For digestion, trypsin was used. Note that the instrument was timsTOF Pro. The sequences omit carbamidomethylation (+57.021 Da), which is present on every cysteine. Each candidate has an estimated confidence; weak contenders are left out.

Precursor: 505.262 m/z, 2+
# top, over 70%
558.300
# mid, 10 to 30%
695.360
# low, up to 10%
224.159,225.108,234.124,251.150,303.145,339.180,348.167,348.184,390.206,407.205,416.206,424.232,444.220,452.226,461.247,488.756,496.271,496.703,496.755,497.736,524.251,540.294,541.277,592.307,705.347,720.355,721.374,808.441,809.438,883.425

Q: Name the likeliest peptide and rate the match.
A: SNLHPAQSR (confident, 99%)

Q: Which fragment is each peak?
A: {"int. LH": 251.150, "y6-H2O++": 339.180, "y6++": 348.184, "y3": 390.206, "a4": 424.232, "y4-NH3": 444.220, "b4": 452.226, "y4": 461.247, "precursor-NH3++": 496.755, "y5-H2O": 540.294, "y5-NH3": 541.277, "y5": 558.300, "y6": 695.360, "y7": 808.441}

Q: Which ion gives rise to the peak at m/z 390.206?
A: You are looking at y3 at m/z 390.206, which corresponds to the last 3 residues (QSR), charge 1+.